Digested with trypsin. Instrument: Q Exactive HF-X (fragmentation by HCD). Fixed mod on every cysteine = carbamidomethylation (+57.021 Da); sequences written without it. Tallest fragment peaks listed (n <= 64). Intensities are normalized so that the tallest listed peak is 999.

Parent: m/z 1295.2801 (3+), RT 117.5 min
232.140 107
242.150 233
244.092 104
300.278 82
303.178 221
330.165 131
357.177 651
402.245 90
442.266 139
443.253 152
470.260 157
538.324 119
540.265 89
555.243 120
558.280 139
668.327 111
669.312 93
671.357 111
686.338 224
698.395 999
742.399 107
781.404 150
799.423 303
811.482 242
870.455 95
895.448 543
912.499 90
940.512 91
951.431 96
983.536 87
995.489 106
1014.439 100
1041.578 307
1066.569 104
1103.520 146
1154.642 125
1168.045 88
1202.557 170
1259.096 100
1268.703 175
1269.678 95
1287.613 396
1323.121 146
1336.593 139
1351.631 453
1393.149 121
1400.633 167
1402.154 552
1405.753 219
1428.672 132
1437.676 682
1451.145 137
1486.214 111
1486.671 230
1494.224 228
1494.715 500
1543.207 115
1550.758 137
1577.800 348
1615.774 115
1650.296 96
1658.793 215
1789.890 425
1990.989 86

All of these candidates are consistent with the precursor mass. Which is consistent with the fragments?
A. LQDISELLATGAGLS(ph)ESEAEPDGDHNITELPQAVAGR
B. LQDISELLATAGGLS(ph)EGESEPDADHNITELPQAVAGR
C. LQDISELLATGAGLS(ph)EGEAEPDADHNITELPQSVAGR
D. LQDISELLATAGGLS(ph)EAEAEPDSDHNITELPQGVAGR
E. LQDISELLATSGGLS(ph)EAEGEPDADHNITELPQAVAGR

A

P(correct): 98%
Fragment matches:
232.140,y2
242.150,b2
244.092,internal-QD
303.178,y3
330.165,internal-ISE
357.177,b3
402.245,y4
442.266,a4
443.253,internal-ISEL
470.260,b4
540.265,b5-NH3
668.327,b6-H2O
669.312,b6-NH3
686.338,b6
698.395,y7
781.404,b7-H2O
799.423,b7
811.482,y8
895.448,y17^2
912.499,b8
940.512,y9
983.536,b9
995.489,y19^2
1041.578,y10
1066.569,b10-H2O
1103.520,y21^2
1154.642,y11
1168.045,y22^2
1202.557,y23-H3PO4^2
1259.096,y24-H3PO4^2
1268.703,y12
1269.678,b13
1287.613,y25-H3PO4^2
1323.121,y26-H3PO4^2
1336.593,y25^2
1351.631,y27-H3PO4^2
1400.633,y27^2
1402.154,y28-H3PO4^2
1405.753,y13
1437.676,y29-H3PO4^2
1451.145,y28^2
1486.671,y29^2
1494.224,y30-H3PO4^2
1494.715,y30-H3PO4^2+i
1543.207,y30^2
1550.758,y31-H3PO4^2
1577.800,y15
1658.793,y33-H3PO4^2
1789.890,y17